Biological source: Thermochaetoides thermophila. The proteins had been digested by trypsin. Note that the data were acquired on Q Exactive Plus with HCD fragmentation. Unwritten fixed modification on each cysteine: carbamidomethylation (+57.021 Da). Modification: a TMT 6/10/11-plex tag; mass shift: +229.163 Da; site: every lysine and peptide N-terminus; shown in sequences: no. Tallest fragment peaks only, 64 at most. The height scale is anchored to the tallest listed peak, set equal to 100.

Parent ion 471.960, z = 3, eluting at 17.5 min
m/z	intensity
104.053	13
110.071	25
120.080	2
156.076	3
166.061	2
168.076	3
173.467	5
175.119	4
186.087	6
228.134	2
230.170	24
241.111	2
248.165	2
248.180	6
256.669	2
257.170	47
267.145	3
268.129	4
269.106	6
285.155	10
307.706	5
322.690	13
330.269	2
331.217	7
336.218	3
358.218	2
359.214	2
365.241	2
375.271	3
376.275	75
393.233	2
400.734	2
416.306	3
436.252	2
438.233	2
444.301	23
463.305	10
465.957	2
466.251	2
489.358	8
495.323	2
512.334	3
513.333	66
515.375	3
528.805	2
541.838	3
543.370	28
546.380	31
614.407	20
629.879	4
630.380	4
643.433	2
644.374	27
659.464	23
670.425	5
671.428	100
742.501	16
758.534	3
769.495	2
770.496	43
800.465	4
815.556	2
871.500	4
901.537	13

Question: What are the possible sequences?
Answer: TIVAGVMHK [confident, 99%]

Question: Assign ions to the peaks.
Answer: 104.05 (immonium M), 110.07 (immonium H), 228.13 (int(VAG)), 230.17 (whole tag), 241.11 (int(MH-CO)), 257.17 (y2++), 269.11 (int(MH)), 322.69 (y3++), 331.22 (b1), 376.28 (y1), 400.73 (y5++), 416.31 (a2), 436.25 (y6++), 444.30 (b2), 465.96 (prec-H2O+++), 495.32 (y2-H2O), 513.33 (y2), 515.38 (a3), 543.37 (b3), 614.41 (b4), 643.43 (a5), 644.37 (y3), 671.43 (b5), 742.50 (a6), 770.50 (b6), 800.47 (y5), 871.50 (y6), 901.54 (b7)

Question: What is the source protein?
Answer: Pre-mRNA-splicing factor RSE1 (CTHT_0024090, G0S5A2, Chaetomium thermophilum), residues 292 to 300.

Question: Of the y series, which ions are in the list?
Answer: y1, y2, y3, y5 and y6.

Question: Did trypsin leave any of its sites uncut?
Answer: No, none.